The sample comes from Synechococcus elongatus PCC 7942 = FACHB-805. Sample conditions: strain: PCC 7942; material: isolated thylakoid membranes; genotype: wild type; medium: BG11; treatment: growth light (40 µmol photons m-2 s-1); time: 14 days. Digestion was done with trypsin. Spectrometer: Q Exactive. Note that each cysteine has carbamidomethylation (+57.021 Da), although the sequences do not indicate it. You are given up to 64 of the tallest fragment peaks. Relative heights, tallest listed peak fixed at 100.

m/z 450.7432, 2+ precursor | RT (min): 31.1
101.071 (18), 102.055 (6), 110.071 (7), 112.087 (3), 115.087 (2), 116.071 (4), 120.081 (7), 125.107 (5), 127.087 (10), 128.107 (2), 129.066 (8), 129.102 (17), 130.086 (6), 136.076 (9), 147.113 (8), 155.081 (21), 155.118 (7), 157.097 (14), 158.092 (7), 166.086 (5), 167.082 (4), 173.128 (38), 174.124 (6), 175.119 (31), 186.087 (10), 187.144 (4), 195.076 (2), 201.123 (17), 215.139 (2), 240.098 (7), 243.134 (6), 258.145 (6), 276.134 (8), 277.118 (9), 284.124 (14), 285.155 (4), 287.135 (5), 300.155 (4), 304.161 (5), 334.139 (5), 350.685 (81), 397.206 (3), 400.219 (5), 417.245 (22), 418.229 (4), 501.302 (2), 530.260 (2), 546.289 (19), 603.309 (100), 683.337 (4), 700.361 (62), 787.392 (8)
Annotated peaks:
- imm. E, 102.055
- imm. R-NH3, 112.087
- internal PG-CO, 127.087
- internal PG, 155.081
- y1-NH3, 158.092
- a2, 173.128
- y1, 175.119
- b2, 201.123
- internal EL-CO, 215.139
- internal EL, 243.134
- internal PGE, 284.124
- y2-NH3, 287.135
- internal GEL, 300.155
- y2, 304.161
- y6++, 350.685
- internal PGEL, 397.206
- y3-NH3, 400.219
- y3, 417.245
- y4, 546.289
- y5, 603.309
- y6-NH3, 683.337
- y6, 700.361
- y7, 787.392
Proposed sequence: LSPGELER
Confidence in the match: confident
PTMs: none | Chemical formula: C38H65N11O14 | Calculated mass: 899.4712 Da | Intensity explained: 71% | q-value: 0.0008 | Protein match: Allophycocyanin alpha chain (apcA, P06112) | Measured neutral mass: 899.472 Da | Specificity: one end was not made by the enzyme | Residues the ladder does not order: none